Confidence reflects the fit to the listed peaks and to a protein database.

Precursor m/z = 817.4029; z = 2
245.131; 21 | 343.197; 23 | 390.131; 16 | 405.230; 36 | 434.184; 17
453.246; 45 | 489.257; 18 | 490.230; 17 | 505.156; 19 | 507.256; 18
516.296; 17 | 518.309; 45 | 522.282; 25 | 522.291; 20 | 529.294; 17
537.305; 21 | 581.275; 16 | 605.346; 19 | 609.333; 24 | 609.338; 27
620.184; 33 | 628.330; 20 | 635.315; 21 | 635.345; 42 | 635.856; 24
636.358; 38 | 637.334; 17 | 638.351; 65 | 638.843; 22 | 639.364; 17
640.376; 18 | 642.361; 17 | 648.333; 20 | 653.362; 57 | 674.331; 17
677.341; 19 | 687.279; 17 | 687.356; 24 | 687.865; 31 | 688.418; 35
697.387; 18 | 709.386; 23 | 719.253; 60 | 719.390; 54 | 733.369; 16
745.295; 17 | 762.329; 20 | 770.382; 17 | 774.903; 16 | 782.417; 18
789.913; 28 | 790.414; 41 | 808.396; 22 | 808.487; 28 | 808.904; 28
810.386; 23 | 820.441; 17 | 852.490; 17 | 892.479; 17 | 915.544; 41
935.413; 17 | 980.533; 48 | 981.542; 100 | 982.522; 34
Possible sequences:
1. MEEDDVVQGIIVMR (99%)
Molecular formula: C68H116N18O24S2 | Monoisotopic mass: 1632.7851 Da | Precursor neutral mass: 1632.791 Da | Stretches of unproven order: M1-E2, V7-Q8, G9-I10, V12-R14
Explained peaks:
245.131; 21 <?> | 343.197; 23 <?> | 390.131; 16 <b3> | 405.230; 36 <y3> | 434.184; 17 <?>
453.246; 45 <?> | 489.257; 18 <?> | 490.230; 17 <?> | 505.156; 19 <b4> | 507.256; 18 <?>
516.296; 17 <?> | 518.309; 45 <y4> | 522.282; 25 <?> | 522.291; 20 <?> | 529.294; 17 <?>
537.305; 21 <?> | 581.275; 16 <?> | 605.346; 19 <?> | 609.333; 24 <?> | 609.338; 27 <?>
620.184; 33 <b5> | 628.330; 20 <?> | 635.315; 21 <?> | 635.345; 42 <?> | 635.856; 24 <?>
636.358; 38 <?> | 637.334; 17 <?> | 638.351; 65 <?> | 638.843; 22 <?> | 639.364; 17 <?>
640.376; 18 <?> | 642.361; 17 <?> | 648.333; 20 <?> | 653.362; 57 <?> | 674.331; 17 <?>
677.341; 19 <?> | 687.279; 17 <?> | 687.356; 24 <y12++> | 687.865; 31 <?> | 688.418; 35 <y6>
697.387; 18 <?> | 709.386; 23 <?> | 719.253; 60 <b6> | 719.390; 54 <?> | 733.369; 16 <?>
745.295; 17 <?> | 762.329; 20 <?> | 770.382; 17 <?> | 774.903; 16 <?> | 782.417; 18 <?>
789.913; 28 <?> | 790.414; 41 <?> | 808.396; 22 <precursor-H2O++> | 808.487; 28 <?> | 808.904; 28 <precursor-H2O++ isotope>
810.386; 23 <?> | 820.441; 17 <?> | 852.490; 17 <?> | 892.479; 17 <?> | 915.544; 41 <y8>
935.413; 17 <?> | 980.533; 48 <?> | 981.542; 100 <?> | 982.522; 34 <?>

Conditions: Sample: Phocaeicola dorei CL02T00C15. The sample: strain: CL02T00C15; medium: SAB+ broth. Enzymatic digestion was performed using trypsin. Instrument | timsTOF Pro.